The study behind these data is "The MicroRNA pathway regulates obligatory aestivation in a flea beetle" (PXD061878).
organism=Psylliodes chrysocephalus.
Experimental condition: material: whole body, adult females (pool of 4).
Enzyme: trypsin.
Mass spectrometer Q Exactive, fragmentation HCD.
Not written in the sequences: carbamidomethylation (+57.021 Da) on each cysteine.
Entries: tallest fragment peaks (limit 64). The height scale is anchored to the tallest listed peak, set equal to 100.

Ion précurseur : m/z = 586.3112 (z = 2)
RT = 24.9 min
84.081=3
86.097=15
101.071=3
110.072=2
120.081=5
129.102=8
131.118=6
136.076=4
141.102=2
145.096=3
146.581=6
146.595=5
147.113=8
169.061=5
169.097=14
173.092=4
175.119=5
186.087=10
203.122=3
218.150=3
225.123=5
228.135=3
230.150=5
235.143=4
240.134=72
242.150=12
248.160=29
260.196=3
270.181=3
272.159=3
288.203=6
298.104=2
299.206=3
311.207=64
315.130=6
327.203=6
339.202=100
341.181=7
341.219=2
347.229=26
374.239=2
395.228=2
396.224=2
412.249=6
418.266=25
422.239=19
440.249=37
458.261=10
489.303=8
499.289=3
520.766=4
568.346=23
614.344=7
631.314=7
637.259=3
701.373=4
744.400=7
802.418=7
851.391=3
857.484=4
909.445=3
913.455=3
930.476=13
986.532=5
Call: GQELINNDIR
Probability: 0.90
Modified residues: none; Molecular formula: C48H82N16O18; Calculated monoisotopic mass: 1170.5993 Da; Backbone bonds with an ion: 6 of 9; Protein match: KASH domain-containing protein (PSYICH_LOCUS12718, A0A9P0D983); Residues: 3480-3489; Protein's organism: Psylliodes chrysocephalus; Measured neutral mass: 1170.608 Da
Labelled peaks:
86.097: immonium L/I
101.071: immonium Q
169.061: b2-17
175.119: y1
186.087: b2
288.203: y2
298.104: b3-17
315.130: b3
631.314: y5
744.400: y6
857.484: y7
986.532: y8